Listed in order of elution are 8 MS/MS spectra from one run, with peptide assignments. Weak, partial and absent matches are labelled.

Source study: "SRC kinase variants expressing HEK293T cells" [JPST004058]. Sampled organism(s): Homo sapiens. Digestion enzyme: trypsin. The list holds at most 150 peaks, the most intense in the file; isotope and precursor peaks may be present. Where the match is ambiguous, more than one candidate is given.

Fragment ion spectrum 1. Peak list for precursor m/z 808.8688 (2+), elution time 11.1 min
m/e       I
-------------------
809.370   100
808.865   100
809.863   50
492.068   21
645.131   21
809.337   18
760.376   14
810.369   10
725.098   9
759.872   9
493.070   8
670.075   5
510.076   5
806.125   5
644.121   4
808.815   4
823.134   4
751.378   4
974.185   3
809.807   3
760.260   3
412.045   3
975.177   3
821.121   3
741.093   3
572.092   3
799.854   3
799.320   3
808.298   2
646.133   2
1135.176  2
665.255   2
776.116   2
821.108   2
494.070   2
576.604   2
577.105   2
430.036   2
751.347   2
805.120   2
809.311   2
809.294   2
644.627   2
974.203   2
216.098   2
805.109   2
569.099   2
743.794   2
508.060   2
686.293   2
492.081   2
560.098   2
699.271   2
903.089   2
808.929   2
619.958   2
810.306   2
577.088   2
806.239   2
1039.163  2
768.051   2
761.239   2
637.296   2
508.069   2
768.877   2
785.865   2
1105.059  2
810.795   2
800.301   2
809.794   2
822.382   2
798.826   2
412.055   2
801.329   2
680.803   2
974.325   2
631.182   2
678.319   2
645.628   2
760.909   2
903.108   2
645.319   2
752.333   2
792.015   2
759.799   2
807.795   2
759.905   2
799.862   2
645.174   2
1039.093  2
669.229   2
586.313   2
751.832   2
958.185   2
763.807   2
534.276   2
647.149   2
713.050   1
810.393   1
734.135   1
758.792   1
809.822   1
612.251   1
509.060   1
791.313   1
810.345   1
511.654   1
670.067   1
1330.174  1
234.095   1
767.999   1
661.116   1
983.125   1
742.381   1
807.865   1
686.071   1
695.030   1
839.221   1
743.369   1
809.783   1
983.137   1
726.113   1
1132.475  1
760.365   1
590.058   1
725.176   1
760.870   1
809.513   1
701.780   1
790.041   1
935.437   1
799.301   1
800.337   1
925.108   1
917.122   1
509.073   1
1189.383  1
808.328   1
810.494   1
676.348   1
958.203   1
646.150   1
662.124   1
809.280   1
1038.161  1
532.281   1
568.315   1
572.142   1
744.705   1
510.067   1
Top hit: KVQTESSTGSVGS(+79.97)NR
Certainty: unlikely
Other candidates: KVQTES(+79.97)STGSVGSNR (unlikely); KVQTESS(+79.97)TGSVGSNR (unlikely); KVQTESSTGS(+79.97)VGSNR (unlikely)
Fragment matches (best match): [(568.315, "b5-H2O"), (586.313, "b5"), (612.251, "y5"), (686.293, "y13-H2O++"), (699.271, "y6"), (742.381, "b7-H2O"), (743.369, "b7-NH3"), (759.872, "parent-H3PO4++"), (760.376, "b7"), (799.862, "parent-H2O++"), (808.865, "parent++")]

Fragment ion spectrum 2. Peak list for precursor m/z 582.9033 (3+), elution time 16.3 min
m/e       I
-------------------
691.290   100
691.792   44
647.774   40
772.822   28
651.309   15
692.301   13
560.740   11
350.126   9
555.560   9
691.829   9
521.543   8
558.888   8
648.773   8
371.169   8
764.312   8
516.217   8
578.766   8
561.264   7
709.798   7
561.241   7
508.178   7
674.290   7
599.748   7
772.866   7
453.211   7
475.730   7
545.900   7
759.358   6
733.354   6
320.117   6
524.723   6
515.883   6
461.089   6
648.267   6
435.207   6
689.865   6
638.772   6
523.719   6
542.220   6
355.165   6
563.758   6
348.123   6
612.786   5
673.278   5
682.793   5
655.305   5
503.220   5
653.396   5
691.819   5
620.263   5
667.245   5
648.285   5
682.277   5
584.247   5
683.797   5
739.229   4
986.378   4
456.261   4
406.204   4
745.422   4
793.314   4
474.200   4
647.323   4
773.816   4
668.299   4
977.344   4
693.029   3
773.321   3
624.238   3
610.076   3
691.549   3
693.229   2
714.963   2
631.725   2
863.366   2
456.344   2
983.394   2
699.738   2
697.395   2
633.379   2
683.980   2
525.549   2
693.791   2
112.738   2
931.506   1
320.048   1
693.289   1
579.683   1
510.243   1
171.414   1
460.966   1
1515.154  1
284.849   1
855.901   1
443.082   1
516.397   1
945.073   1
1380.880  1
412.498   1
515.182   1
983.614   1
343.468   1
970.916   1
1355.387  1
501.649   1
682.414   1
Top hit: DSYSSSRSDLY(+79.97)SSGR
Certainty: probable
Monoisotopic mass: 1745.6894 Da | Intensity explained: 39% | Bond coverage: 5 of 14
Fragment matches: [(348.123, "b3-H2O"), (406.204, "y4"), (560.740, "y9++"), (561.241, "y9++ isotope"), (638.772, "y11-H2O++"), (647.774, "y11++"), (691.290, "y12++"), (691.792, "y12++ isotope"), (764.312, "y13-NH3++"), (772.822, "y13++"), (773.321, "y13++ isotope")]

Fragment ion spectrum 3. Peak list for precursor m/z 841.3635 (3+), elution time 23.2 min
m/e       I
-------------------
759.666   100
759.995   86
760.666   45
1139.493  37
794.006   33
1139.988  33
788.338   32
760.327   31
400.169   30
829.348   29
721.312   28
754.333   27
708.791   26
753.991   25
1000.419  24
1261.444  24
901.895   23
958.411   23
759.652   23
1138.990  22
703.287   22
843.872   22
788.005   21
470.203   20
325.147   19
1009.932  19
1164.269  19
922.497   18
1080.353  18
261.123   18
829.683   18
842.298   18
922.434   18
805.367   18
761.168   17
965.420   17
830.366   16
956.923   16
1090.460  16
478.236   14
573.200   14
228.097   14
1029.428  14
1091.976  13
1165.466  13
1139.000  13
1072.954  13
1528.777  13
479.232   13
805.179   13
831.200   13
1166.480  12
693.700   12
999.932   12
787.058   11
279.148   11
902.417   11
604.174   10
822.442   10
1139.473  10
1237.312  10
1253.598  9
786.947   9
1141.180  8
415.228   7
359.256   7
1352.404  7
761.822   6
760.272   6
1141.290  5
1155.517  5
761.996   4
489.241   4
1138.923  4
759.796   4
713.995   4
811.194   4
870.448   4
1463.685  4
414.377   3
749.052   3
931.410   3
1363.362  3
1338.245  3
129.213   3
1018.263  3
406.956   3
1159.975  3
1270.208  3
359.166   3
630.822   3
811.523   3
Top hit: GSTPYSQDSAY(+79.97)SSSTTSTSFKPR
Certainty: likely
Fragment matches: [(228.097, "b3-H2O"), (325.147, "b4-H2O"), (721.312, "b7"), (759.666, "y20+++"), (759.995, "y20+++ isotope"), (760.327, "y20+++ 2nd isotope"), (760.666, "y20+++ 3rd isotope"), (822.442, "y7"), (843.872, "y15++"), (965.420, "y17++"), (999.932, "y18-H2O++"), (1000.419, "y18-NH3++"), (1090.460, "y19++"), (1138.990, "y20++"), (1139.493, "y20++ isotope"), (1139.988, "y20++ 2nd isotope"), (1165.466, "b22-H2O++")]

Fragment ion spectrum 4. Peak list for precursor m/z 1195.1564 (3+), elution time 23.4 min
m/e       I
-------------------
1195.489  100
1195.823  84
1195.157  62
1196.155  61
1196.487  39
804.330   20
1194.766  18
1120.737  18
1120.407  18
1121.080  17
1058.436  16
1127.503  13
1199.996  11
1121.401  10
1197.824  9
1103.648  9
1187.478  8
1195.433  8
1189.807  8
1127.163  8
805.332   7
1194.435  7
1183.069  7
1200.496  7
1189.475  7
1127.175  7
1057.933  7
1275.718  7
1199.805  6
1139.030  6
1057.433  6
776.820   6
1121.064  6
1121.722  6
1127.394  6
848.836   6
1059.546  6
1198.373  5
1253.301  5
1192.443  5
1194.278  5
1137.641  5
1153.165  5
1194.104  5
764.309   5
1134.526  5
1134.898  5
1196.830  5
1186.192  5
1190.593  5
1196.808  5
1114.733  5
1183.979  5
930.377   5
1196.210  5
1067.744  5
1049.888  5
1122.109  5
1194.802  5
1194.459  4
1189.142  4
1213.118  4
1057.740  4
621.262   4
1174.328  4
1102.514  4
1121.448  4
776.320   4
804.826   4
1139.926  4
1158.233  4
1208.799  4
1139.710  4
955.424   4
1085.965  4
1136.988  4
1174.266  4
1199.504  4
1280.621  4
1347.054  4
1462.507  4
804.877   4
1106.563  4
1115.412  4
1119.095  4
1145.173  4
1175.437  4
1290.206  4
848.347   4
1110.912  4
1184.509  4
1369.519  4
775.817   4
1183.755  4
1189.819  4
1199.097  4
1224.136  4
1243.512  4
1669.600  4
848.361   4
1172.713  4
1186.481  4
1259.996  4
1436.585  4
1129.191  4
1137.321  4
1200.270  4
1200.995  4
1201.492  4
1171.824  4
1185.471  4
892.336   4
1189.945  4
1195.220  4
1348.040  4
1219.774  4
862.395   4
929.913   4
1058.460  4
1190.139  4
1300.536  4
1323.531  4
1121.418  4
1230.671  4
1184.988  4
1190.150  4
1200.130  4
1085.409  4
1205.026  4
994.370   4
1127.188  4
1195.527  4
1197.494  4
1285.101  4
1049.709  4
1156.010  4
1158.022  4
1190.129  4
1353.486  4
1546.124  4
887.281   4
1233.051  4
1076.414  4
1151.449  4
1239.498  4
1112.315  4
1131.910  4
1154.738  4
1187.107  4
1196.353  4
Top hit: QGGYSQSNYNSPGSGQNYSGPPSSY(+79.97)QSSQGGYGR
Certainty: unlikely
Other candidates: QGGYSQSNYNSPGSGQNYSGPPSSYQSSQGGY(+79.97)GR (unlikely); QGGYSQSNYNSPGSGQNYSGPPSSYQSS(+79.97)QGGYGR (unlikely); QGGYSQSNYNSPGSGQNYSGPPSSYQS(+79.97)SQGGYGR (unlikely)
Fragment matches (best match): [(621.262, "b6"), (775.817, "y14++"), (776.320, "y14++ isotope"), (776.820, "y14++ 2nd isotope"), (804.330, "y15++"), (804.826, "y15++ isotope"), (805.332, "y15++ 2nd isotope"), (1186.481, "b11"), (1189.142, "parent-H2O+++"), (1189.475, "parent-H2O+++ isotope"), (1189.807, "parent-H2O+++ 2nd isotope"), (1189.819, "parent-H2O+++ 2nd isotope"), (1195.157, "parent+++"), (1195.489, "parent+++ isotope"), (1195.823, "parent+++ 2nd isotope"), (1196.155, "parent+++ 3rd isotope"), (1199.504, "y23++"), (1199.996, "y23++ isotope"), (1200.496, "y23++ 2nd isotope"), (1200.995, "y23++ 3rd isotope"), (1323.531, "b13-NH3"), (1546.124, "y29++")]

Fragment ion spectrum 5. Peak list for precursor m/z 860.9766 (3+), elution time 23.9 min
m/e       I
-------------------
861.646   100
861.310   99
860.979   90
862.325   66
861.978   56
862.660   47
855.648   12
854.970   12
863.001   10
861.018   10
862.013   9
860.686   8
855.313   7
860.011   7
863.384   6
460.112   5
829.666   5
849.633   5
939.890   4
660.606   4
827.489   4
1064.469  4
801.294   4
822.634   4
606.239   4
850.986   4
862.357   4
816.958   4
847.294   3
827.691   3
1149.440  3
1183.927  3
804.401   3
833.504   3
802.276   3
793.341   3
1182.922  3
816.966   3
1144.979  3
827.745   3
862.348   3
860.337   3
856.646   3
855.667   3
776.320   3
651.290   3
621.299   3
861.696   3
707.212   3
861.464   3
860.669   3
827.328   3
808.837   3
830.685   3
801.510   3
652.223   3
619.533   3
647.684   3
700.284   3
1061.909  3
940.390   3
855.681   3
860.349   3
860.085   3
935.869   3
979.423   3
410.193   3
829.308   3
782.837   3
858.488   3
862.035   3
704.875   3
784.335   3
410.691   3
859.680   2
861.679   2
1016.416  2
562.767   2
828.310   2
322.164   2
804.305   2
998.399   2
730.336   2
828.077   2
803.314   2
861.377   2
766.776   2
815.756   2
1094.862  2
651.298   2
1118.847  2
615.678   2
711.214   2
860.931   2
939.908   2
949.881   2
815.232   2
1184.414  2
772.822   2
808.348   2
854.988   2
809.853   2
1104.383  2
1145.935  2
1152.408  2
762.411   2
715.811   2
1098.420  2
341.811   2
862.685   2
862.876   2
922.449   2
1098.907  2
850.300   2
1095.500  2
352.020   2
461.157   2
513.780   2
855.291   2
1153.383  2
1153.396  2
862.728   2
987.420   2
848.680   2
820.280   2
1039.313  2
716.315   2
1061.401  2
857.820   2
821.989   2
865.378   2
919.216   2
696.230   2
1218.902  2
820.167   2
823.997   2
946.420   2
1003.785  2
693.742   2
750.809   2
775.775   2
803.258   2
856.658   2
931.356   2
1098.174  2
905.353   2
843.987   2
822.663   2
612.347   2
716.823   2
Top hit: DTY(+79.97)Y(+79.97)DFDAEAADHKQEEDMK
Certainty: probable
Monoisotopic mass: 2579.9077 Da | Intensity explained: 6% | Bond coverage: 8 of 19
Fragment matches: [(460.112, "b3"), (651.290, "y11++"), (715.811, "y12++"), (716.315, "y12++ isotope"), (716.823, "y12++ 2nd isotope"), (808.837, "y14++"), (822.634, "y19+++"), (828.310, "parent-H3PO4+++"), (854.970, "parent-H2O+++"), (855.291, "parent-NH3+++"), (939.890, "y16++"), (940.390, "y16++ isotope"), (1061.401, "y17++"), (1061.909, "y17++ isotope"), (1094.862, "b17++"), (1182.922, "y18++")]

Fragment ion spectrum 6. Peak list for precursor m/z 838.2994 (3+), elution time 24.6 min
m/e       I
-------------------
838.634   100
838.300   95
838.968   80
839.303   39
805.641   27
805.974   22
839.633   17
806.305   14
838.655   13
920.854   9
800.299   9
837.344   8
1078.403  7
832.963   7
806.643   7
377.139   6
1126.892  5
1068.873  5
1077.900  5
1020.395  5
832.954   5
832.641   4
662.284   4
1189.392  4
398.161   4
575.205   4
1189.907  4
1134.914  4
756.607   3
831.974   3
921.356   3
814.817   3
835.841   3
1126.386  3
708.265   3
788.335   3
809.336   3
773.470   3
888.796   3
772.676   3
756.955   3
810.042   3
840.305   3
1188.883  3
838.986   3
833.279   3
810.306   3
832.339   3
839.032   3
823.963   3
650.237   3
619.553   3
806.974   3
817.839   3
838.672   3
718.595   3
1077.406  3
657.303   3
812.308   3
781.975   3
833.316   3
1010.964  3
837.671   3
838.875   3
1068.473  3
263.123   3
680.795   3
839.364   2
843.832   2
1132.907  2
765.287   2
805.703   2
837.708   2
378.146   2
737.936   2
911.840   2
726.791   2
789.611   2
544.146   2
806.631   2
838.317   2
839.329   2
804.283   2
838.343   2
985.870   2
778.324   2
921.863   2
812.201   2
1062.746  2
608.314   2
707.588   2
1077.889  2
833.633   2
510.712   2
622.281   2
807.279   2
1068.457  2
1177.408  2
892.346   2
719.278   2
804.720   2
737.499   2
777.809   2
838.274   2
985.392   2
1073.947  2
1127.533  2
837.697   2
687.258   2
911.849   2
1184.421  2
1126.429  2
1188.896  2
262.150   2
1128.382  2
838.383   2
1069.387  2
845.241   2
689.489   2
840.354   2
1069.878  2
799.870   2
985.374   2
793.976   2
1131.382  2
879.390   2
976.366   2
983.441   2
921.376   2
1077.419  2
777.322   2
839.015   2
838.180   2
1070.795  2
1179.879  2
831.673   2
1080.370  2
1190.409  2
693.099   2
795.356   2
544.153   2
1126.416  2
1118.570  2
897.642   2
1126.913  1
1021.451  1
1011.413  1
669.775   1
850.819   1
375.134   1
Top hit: FNDS(+79.97)EGDDTEETEDY(+79.97)RQFR
Certainty: confident
Monoisotopic mass: 2511.8741 Da | Intensity explained: 31% | Bond coverage: 9 of 18
Fragment matches: [(377.139, "b3"), (378.146, "b3 isotope"), (544.146, "b4"), (575.205, "b5-H3PO4"), (662.284, "y9++"), (726.791, "y10++"), (777.322, "y11++"), (805.641, "parent-H3PO4+++"), (805.974, "parent-H3PO4+++ isotope"), (806.305, "parent-H3PO4+++ 2nd isotope"), (806.643, "parent-H3PO4+++ 3rd isotope"), (832.339, "y5-NH3"), (838.300, "parent+++"), (845.241, "b7"), (892.346, "y13++"), (911.849, "y14-H2O++"), (920.854, "y14++"), (921.356, "y14++ isotope"), (921.863, "y14++ 2nd isotope"), (976.366, "y15-H2O++"), (985.374, "y15++"), (985.870, "y15++ isotope"), (1068.873, "y16++"), (1077.406, "y17-H3PO4++"), (1077.900, "y17-H3PO4++ isotope"), (1078.403, "y17-H3PO4++ 2nd isotope"), (1126.386, "y17++"), (1126.892, "y17++ isotope")]

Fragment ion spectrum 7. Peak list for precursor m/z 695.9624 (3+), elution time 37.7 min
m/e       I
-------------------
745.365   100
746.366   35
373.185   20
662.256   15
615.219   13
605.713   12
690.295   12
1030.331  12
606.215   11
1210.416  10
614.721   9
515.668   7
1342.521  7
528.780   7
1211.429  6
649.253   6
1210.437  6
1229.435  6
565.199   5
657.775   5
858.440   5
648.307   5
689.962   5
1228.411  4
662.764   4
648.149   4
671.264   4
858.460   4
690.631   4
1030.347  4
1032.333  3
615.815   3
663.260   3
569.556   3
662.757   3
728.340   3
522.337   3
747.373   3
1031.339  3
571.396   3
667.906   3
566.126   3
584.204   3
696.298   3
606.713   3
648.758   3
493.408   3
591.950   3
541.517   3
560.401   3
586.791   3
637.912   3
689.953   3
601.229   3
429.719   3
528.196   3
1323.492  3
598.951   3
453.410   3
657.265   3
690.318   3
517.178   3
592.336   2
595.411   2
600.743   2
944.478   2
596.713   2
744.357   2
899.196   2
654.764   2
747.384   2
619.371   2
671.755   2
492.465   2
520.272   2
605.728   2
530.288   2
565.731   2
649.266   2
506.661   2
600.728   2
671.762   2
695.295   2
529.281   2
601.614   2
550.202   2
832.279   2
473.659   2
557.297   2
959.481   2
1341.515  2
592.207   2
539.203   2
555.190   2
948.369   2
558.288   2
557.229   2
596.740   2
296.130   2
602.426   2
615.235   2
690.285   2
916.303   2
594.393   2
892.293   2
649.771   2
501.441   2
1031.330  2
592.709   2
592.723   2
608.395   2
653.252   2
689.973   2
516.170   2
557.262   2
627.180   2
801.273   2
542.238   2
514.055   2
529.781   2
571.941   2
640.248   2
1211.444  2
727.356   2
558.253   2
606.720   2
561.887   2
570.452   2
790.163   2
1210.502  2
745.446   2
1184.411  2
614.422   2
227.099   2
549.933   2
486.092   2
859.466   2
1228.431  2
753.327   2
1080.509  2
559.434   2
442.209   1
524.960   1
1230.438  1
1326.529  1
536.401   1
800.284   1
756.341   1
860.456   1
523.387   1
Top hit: DRGPMY(+79.97)DDPTLPEGWTR
Certainty: probable
Monoisotopic mass: 2084.8663 Da | Intensity explained: 57% | Bond coverage: 6 of 16
Fragment matches: [(373.185, "y6++"), (429.719, "y7++"), (506.661, "b8-H2O++"), (515.668, "b8++"), (516.170, "b8++ isotope"), (520.272, "y9-NH3++"), (528.780, "y9++"), (529.281, "y9++ isotope"), (529.781, "y9++ 2nd isotope"), (530.288, "y9++ 3rd isotope"), (555.190, "b9-H2O++"), (605.713, "b10-H2O++"), (606.215, "b10-H2O++ isotope"), (606.713, "b10-H2O++ 2nd isotope"), (606.720, "b10-H2O++ 2nd isotope"), (614.721, "b10++"), (615.219, "b10++ isotope"), (648.307, "y5"), (662.256, "b11-H2O++"), (662.757, "b11-H2O++ isotope"), (663.260, "b11-H2O++ 2nd isotope"), (671.264, "b11++"), (671.762, "b11++ isotope"), (689.962, "parent-H2O+++"), (690.295, "parent-NH3+++"), (690.631, "parent-NH3+++ isotope"), (727.356, "y6-H2O"), (728.340, "y6-NH3"), (745.365, "y6"), (746.366, "y6 isotope"), (747.373, "y6 2nd isotope"), (800.284, "b6"), (858.440, "y7"), (959.481, "y8"), (1030.331, "b8"), (1031.330, "b8 isotope"), (1031.339, "b8 isotope"), (1032.333, "b8 2nd isotope"), (1210.416, "b10-H2O"), (1211.429, "b10-H2O isotope"), (1228.411, "b10"), (1323.492, "b11-H2O"), (1341.515, "b11")]

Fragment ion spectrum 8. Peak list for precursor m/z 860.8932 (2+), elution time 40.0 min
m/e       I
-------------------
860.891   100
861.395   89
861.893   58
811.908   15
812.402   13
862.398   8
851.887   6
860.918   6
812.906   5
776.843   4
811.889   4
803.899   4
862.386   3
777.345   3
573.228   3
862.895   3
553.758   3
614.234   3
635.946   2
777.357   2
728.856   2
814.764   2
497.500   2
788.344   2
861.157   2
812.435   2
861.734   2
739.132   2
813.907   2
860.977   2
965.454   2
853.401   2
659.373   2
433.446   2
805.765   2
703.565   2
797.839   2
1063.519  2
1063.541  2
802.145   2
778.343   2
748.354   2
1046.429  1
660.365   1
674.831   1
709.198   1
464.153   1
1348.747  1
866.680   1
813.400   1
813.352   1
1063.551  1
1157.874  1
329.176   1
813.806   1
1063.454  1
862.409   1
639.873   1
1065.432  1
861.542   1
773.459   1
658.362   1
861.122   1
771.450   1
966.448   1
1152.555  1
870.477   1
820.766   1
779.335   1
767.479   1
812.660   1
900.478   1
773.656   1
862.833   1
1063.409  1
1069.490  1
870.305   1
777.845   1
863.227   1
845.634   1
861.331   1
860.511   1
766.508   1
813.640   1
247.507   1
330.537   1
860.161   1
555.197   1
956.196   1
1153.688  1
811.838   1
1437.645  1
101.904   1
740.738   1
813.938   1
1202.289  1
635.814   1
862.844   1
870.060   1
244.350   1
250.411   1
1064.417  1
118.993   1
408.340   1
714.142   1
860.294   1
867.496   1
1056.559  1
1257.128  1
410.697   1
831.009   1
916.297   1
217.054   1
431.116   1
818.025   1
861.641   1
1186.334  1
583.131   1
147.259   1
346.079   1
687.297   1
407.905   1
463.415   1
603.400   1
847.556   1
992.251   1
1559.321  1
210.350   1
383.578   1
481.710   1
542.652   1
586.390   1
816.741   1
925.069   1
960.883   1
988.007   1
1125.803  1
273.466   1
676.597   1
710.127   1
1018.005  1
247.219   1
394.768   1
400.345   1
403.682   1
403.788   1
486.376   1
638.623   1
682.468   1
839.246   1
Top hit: APGS(+79.97)AGHYELPWVEK
Certainty: probable
Monoisotopic mass: 1719.7658 Da | Intensity explained: 27% | Bond coverage: 4 of 14
Fragment matches: [(464.153, "b5"), (776.843, "y13++"), (777.345, "y13++ isotope"), (777.845, "y13++ 2nd isotope"), (851.887, "parent-H2O++"), (860.891, "parent++"), (900.478, "y7"), (1063.541, "y8")]